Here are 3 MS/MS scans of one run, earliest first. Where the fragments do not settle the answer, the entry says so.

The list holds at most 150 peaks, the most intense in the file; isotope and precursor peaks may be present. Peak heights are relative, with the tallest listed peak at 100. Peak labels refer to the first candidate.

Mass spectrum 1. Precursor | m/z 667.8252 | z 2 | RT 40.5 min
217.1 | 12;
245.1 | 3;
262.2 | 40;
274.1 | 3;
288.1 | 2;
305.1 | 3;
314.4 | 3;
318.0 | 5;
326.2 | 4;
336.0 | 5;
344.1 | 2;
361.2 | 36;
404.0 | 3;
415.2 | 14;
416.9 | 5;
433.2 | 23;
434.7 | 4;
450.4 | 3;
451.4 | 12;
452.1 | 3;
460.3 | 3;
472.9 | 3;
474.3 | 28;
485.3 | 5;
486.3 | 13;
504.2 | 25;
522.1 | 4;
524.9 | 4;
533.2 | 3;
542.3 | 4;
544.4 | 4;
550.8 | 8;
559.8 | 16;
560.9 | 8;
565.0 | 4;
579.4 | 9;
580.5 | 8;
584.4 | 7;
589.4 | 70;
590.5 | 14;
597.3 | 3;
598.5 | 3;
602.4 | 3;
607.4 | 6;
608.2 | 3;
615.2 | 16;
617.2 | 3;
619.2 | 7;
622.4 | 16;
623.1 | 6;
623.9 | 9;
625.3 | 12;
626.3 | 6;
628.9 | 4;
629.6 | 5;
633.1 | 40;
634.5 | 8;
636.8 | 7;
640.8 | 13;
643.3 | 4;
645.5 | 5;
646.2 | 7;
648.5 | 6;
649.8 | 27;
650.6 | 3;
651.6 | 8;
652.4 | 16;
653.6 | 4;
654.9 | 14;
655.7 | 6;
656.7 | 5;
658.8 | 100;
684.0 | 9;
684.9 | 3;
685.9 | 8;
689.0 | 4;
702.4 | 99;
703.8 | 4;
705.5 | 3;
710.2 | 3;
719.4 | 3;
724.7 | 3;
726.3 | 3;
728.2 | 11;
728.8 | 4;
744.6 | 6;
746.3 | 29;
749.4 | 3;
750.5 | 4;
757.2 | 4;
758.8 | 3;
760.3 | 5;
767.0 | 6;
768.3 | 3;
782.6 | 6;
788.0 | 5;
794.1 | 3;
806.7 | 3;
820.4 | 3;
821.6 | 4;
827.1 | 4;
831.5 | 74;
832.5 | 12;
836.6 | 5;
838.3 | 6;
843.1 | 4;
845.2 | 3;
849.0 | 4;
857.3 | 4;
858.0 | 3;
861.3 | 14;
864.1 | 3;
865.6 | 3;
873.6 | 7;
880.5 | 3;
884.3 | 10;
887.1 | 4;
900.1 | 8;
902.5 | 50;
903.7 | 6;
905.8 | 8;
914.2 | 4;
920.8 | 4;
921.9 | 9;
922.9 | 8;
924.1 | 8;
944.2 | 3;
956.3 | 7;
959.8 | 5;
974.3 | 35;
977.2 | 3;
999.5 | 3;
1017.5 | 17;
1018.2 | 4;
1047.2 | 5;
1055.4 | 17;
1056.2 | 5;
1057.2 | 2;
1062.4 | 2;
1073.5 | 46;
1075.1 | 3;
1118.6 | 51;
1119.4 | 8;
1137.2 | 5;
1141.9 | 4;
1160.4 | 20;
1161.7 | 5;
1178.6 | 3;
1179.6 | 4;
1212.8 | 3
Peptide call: unknown

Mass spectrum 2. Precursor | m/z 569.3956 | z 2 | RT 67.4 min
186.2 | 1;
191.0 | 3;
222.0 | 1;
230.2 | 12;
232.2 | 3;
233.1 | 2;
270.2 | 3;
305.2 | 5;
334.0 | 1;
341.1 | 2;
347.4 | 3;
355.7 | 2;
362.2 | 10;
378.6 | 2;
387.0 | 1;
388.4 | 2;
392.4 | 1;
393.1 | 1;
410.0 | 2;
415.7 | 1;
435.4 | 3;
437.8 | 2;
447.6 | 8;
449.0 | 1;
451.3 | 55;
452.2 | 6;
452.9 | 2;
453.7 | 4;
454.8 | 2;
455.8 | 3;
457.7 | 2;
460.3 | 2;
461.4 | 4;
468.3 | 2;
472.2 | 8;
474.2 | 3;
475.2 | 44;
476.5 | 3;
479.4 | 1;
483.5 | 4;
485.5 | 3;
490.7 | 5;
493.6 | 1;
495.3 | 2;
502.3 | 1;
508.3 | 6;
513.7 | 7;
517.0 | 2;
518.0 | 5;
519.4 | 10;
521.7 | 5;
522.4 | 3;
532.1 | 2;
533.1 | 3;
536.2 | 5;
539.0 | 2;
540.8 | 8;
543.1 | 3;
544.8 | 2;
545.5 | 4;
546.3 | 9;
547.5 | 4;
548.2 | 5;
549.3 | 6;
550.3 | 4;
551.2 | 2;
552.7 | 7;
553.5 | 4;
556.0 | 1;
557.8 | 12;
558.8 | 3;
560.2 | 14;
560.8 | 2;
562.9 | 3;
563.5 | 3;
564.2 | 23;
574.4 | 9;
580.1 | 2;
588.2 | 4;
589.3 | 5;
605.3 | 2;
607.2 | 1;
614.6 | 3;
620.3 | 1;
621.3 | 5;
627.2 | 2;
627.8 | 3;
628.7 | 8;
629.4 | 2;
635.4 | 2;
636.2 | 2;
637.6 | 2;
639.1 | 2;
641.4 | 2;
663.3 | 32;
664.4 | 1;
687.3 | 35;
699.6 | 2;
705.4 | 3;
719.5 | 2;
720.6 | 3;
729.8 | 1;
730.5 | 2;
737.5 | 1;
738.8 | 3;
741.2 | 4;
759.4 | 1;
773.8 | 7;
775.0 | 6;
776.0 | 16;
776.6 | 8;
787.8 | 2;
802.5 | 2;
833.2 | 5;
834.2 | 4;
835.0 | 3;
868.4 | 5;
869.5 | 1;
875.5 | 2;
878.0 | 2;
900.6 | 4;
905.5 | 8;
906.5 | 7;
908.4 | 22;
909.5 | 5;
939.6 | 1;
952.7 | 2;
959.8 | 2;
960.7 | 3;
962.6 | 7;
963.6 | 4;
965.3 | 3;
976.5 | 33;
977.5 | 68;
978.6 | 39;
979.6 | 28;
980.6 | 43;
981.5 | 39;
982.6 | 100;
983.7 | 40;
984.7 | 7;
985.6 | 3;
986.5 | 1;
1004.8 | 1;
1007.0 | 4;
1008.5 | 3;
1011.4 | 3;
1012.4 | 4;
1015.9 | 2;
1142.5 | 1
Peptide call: none found

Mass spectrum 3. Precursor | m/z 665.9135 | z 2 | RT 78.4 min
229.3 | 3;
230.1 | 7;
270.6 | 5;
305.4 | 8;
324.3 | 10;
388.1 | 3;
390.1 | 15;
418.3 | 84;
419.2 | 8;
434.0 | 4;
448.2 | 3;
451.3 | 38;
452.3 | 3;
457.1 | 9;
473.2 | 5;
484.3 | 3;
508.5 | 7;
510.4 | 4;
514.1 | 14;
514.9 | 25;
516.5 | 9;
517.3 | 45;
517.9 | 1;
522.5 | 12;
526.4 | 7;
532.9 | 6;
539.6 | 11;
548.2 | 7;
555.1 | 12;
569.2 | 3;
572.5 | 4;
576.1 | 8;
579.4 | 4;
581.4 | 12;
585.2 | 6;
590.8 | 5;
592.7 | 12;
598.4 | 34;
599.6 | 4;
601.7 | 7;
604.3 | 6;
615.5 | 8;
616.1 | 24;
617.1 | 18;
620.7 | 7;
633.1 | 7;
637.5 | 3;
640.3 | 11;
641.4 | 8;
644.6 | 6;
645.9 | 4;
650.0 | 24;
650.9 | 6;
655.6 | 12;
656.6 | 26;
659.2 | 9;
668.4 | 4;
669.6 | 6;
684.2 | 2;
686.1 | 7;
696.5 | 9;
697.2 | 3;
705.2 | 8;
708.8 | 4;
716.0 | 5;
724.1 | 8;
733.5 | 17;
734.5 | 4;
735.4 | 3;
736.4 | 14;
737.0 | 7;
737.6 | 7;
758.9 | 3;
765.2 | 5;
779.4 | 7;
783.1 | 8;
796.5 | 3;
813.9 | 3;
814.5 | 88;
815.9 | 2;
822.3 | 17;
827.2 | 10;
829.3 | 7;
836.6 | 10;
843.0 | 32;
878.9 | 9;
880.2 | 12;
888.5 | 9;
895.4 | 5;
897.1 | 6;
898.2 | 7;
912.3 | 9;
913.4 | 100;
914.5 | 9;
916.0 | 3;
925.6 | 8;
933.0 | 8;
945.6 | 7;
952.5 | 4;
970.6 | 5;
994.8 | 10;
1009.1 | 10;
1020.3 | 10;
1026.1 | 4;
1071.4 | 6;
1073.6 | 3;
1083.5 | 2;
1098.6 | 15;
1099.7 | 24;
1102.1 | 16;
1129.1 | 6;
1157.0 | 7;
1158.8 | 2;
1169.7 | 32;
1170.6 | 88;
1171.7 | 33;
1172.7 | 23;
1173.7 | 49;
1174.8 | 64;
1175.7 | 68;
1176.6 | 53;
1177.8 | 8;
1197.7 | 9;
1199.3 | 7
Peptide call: unassigned

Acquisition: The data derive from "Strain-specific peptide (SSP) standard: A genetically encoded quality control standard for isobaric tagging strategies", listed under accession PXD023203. The sample under study is from Mus musculus. A TMTpro 16-plex reference sample built from liver proteomes of eight genetically divergent mouse strains serves as a standard to measure reporter-ion interference, using peptides carrying strain-specific missense variants. The same mixed standard was injected in triplicate with three acquisition methods (high-resolution MS2, SPS-MS3, real-time-search MS3), each with and without FAIMS ion mobility. Mouse liver proteins digested with trypsin, peptides labelled with TMTpro 16-plex, pooled 1:1 across channels, C18 SPE; Orbitrap Eclipse LC-MS with hrMS2, SPS-MS3 or RTS-MS3 acquisition, with or without FAIMS. Sample details: material: liver; mixed channels: liver from 8 mouse strains (129S1/SvImJ, A/J, C57BL/6J, CAST/EiJ, NOD/ShiLtJ, NZO/HlLtJ, PWK/PhJ, WSB/EiJ). The enzyme used for digestion was trypsin. Spectra were acquired by CID fragmentation; the instrument was Orbitrap Eclipse. Fragment tolerance: 0.5 m/z.